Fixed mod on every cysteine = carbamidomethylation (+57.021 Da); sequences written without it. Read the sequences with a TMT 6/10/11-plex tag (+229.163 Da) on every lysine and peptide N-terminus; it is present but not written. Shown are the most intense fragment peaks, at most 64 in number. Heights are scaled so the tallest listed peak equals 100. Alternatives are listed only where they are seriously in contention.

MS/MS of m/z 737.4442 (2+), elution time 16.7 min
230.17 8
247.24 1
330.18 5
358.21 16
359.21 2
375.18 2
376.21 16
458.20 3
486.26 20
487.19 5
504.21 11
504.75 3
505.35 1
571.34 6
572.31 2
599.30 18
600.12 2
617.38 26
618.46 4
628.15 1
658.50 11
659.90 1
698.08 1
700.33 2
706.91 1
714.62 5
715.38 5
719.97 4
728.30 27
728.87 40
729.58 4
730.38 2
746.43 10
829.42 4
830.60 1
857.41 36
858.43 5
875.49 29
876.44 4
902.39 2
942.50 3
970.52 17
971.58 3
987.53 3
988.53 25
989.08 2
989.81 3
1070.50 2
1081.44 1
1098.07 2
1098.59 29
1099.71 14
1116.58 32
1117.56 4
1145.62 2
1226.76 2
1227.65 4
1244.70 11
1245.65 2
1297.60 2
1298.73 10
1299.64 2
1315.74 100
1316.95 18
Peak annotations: 376.21 is y1 +K, 504.21 is y2 +Q, 617.38 is y3 +L, 746.43 is y4 +E, 875.49 is y5 +E, 988.53 is y6 +I, 1116.58 is y7 +Q, 358.21 is b1 +Q, 486.26 is b2 +Q, 599.30 is b3 +I, 857.41 is b5 +EE, 970.52 is b6 +L, 1098.59 is b7 +Q, 330.18 is a1, 458.20 is a2, 571.34 is a3, 829.42 is a5, 942.50 is a6, 728.87 is prec-H2O^2+, 600.12 is b3 isotope, 618.46 is y3 isotope, 876.44 is y5 isotope, 1099.71 is b7 isotope, 1117.56 is y7 isotope
Proposed peptides:
1. QQIEELQK, probability 99%
Mods: only the fixed ones | Molecular formula: C59[13C]8H114N14[15N]2O20 | Monoisotopic mass: 1472.8604 Da | Error: +9.1 ppm | Explained intensity: 58% | Cleavages seen: 7 of 7 | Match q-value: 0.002 | Taxon: Escherichia coli | Observed mass: 1472.874 Da

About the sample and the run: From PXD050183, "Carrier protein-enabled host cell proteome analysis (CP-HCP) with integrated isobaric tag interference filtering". Material from Escherichia coli was analysed. The sample: strain: DH5-alpha; material: cell lysate digest; medium: LB broth. Digestion enzyme: trypsin. Note that the data were acquired on Orbitrap Fusion with CID fragmentation. MS2 resolution: low (0.5 m/z tolerance).